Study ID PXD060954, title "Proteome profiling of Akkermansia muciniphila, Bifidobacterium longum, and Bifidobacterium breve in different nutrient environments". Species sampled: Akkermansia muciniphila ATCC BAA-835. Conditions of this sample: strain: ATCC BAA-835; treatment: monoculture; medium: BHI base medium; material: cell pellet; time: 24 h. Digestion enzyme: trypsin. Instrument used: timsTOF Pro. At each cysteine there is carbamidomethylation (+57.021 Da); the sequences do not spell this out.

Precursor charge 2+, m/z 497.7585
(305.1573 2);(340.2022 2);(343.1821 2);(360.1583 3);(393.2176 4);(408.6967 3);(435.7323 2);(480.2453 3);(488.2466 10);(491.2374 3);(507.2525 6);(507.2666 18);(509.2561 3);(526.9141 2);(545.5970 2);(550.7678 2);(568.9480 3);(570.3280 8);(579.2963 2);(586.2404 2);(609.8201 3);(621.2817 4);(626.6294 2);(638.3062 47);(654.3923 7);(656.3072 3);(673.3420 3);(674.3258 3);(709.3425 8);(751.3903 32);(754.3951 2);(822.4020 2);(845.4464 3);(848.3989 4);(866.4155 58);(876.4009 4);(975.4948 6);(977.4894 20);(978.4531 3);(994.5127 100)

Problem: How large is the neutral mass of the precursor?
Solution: 993.502 Da, found by subtracting 1.00728 from the m/z and multiplying the difference by 2.

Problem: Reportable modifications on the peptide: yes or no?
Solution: None to report.

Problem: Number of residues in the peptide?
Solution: Residues: 8.

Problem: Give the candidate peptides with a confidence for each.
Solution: KDIMNAFR
Confidence in the match: near certain

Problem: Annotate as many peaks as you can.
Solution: prec = 994.5127, y7 = 866.4155, y5 = 638.3062, y6 = 751.3903, y4 = 507.2666, y7-H2O = 848.3989, y5-NH3 = 621.2817, int DIM = 360.1583, b6-NH3 = 656.3072, y2-NH3 = 305.1573

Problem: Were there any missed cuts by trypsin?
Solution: It contains 1, located after K1.

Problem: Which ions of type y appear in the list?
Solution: y4, y5, y6 and y7.

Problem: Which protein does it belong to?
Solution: DUF456 domain-containing protein (Amuc_0184, B2UM79), residues 126 to 133.

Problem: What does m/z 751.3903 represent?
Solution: Peak at m/z 751.3903, assigned y6: the last 6 residues (IMNAFR), charge 1+.